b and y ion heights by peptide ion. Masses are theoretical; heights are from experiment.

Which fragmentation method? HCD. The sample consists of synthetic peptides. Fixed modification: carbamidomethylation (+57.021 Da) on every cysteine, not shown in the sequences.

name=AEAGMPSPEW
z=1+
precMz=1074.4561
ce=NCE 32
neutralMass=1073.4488
#m/z | norm. int. | assignment
201.09 | 40 | b(2)
205.10 | 40 | y(1)
272.12 | 20 | b(3)
329.15 | 90 | b(4)
334.14 | 60 | y(2)
431.19 | 999 | y(3)
460.19 | 40 | b(5)
518.22 | 150 | y(4)
615.28 | 300 | y(5)
644.27 | 10 | b(7)
746.32 | 30 | y(6)
END

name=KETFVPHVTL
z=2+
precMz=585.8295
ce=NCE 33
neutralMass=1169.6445
#m/z | norm. int. | assignment
132.10 | 30 | y(1)
233.15 | 220 | y(2)
258.14 | 100 | b(2)
303.17 | 10 | b(5)++
332.22 | 30 | y(3)
351.69 | 20 | b(6)++
359.19 | 30 | b(3)
420.22 | 999 | b(7)++
469.28 | 70 | y(4)
469.76 | 150 | b(8)++
506.26 | 50 | b(4)
520.28 | 150 | b(9)++
566.33 | 609 | y(5)
605.33 | 330 | b(5)
665.40 | 60 | y(6)
702.38 | 290 | b(6)
812.47 | 40 | y(7)
839.44 | 280 | b(7)
913.51 | 100 | y(8)
938.51 | 80 | b(8)
1042.56 | 70 | y(9)
END

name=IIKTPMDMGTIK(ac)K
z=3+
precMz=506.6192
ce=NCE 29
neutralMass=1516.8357
#m/z | norm. int. | assignment
147.11 | 120 | y(1)
227.18 | 220 | b(2)
266.18 | 40 | y(4)++
277.19 | 100 | b(5)++
294.69 | 20 | y(5)++
317.22 | 440 | y(2)
355.27 | 60 | b(3)
360.21 | 60 | y(6)++
400.22 | 110 | b(7)++
430.30 | 240 | y(3)
456.32 | 150 | b(4)
465.74 | 10 | b(8)++
531.35 | 200 | y(4)
531.77 | 310 | y(9)++
553.37 | 50 | b(5)
582.29 | 120 | y(10)++
588.37 | 999 | y(5)
646.34 | 579 | y(11)++
684.41 | 20 | b(6)
702.88 | 190 | y(12)++
719.41 | 300 | y(6)
799.44 | 250 | b(7)
834.44 | 310 | y(7)
965.48 | 50 | y(8)
1062.53 | 420 | y(9)
1163.58 | 130 | y(10)
END

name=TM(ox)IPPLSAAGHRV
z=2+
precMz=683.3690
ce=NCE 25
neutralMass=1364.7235
#m/z | norm. int. | assignment
249.09 | 480 | b(2)
274.19 | 10 | y(2)
362.17 | 310 | b(3)
454.26 | 10 | y(9)++
459.23 | 20 | b(4)
468.27 | 20 | y(4)
502.79 | 999 | y(10)++
539.30 | 20 | y(5)
559.33 | 110 | y(11)++
610.34 | 20 | y(6)
624.83 | 30 | b(12)++
669.36 | 20 | b(6)
697.37 | 70 | y(7)
756.40 | 10 | b(7)
907.51 | 100 | y(9)
1004.56 | 719 | y(10)
1117.65 | 100 | y(11)
END

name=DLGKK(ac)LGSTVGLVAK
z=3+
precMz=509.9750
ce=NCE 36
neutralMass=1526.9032
#m/z | norm. int. | assignment
147.11 | 260 | y(1)
218.15 | 539 | y(2)
229.12 | 250 | b(2)
317.22 | 340 | y(3)
414.23 | 40 | b(4)
430.30 | 40 | y(4)
487.32 | 999 | y(5)
521.30 | 40 | b(10)++
584.34 | 240 | b(5)
586.39 | 460 | y(6)
650.40 | 220 | y(13)++
687.44 | 230 | y(7)
697.42 | 50 | b(6)
754.45 | 150 | b(7)
774.47 | 130 | y(8)
831.49 | 460 | y(9)
944.58 | 240 | y(10)
1114.68 | 60 | y(11)
END

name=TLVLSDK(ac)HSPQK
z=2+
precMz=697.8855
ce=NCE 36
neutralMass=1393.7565
#m/z | norm. int. | assignment
147.11 | 60 | y(1)
215.14 | 999 | b(2)
275.17 | 30 | y(2)
314.21 | 240 | b(3)
372.22 | 210 | y(3)
383.71 | 10 | y(6)++
427.29 | 10 | b(4)
459.26 | 200 | y(4)
484.74 | 80 | y(8)++
541.29 | 90 | y(9)++
590.82 | 40 | y(10)++
596.32 | 120 | y(5)
766.42 | 110 | y(6)
881.45 | 70 | y(7)
936.51 | 20 | b(8)
968.48 | 310 | y(8)
1023.55 | 10 | b(9)
1081.56 | 220 | y(9)
1180.63 | 110 | y(10)
END

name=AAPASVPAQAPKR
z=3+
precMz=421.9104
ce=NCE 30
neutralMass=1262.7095
#m/z | norm. int. | assignment
143.08 | 80 | b(2)
175.12 | 160 | y(1)
200.64 | 70 | y(3)++
236.16 | 40 | y(4)++
240.13 | 100 | b(3)
300.18 | 30 | y(5)++
303.21 | 30 | y(2)
335.70 | 30 | y(6)++
384.23 | 999 | y(7)++
400.27 | 220 | y(3)
433.76 | 90 | y(8)++
471.30 | 160 | y(4)
477.28 | 110 | y(9)++
512.80 | 150 | y(10)++
545.31 | 60 | b(12)++
561.32 | 40 | y(11)++
599.36 | 120 | y(5)
670.40 | 60 | y(6)
767.45 | 450 | y(7)
866.52 | 10 | y(8)
953.55 | 30 | y(9)
END

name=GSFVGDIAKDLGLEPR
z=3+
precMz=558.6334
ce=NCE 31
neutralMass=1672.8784
#m/z | norm. int. | assignment
145.06 | 50 | b(2)
175.12 | 30 | y(1)
272.17 | 330 | y(2)
292.13 | 100 | b(3)
391.20 | 30 | b(4)
401.21 | 60 | y(3)
464.27 | 70 | y(8)++
499.79 | 100 | y(9)++
514.30 | 50 | y(4)
556.33 | 120 | y(10)++
571.32 | 300 | y(5)
613.84 | 90 | y(11)++
642.35 | 999 | y(12)++
684.40 | 130 | y(6)
691.89 | 519 | y(13)++
765.42 | 210 | y(14)++
799.43 | 220 | y(7)
927.53 | 90 | y(8)
990.49 | 60 | b(10)
998.56 | 90 | y(9)
1283.70 | 10 | y(12)
END

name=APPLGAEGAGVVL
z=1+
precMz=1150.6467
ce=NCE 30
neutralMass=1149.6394
#m/z | norm. int. | assignment
169.10 | 180 | b(2)
266.15 | 190 | b(3)
379.23 | 110 | b(4)
436.26 | 480 | b(5)
507.29 | 340 | b(6)
636.34 | 460 | b(7)
693.36 | 490 | b(8)
764.39 | 629 | b(9)
821.42 | 549 | b(10)
920.48 | 999 | b(11)
982.56 | 190 | y(11)
1019.55 | 529 | b(12)
1079.61 | 519 | y(12)
END

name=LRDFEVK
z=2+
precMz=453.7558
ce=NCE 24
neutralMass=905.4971
#m/z | norm. int. | assignment
147.11 | 400 | y(1)
246.18 | 729 | y(2)
270.19 | 20 | b(2)
331.17 | 40 | b(5)++
385.22 | 100 | b(3)
522.29 | 70 | y(4)
532.29 | 40 | b(4)
637.32 | 30 | y(5)
661.33 | 999 | b(5)
760.40 | 390 | b(6)
END

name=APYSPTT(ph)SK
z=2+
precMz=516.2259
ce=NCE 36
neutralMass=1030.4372
#m/z | norm. int. | assignment
147.11 | 200 | y(1)
169.10 | 999 | b(2)
234.14 | 280 | y(2)
307.13 | 90 | y(5)++
332.16 | 180 | b(3)
419.19 | 240 | b(4)
480.71 | 140 | y(8)++
613.26 | 519 | y(5)
700.29 | 500 | y(6)
863.35 | 310 | y(7)
960.41 | 20 | y(8)
END

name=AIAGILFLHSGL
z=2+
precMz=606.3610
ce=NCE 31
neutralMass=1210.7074
#m/z | norm. int. | assignment
132.10 | 999 | y(1)
185.13 | 620 | b(2)
189.12 | 34 | y(2)
256.17 | 86 | b(3)
276.16 | 17 | y(3)
313.19 | 258 | b(4)
413.21 | 293 | y(4)
426.27 | 86 | b(5)
468.79 | 17 | b(9)++
526.30 | 121 | y(5)
673.37 | 190 | y(6)
786.45 | 293 | y(7)
899.53 | 34 | y(8)
956.56 | 155 | y(9)
1027.59 | 310 | y(10)
1080.62 | 327 | b(11)
END

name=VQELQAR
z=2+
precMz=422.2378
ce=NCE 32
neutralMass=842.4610
#m/z | norm. int. | assignment
175.12 | 509 | y(1)
228.13 | 190 | b(2)
246.16 | 160 | y(2)
374.21 | 120 | y(3)
487.30 | 340 | y(4)
616.34 | 999 | y(5)
744.40 | 220 | y(6)
END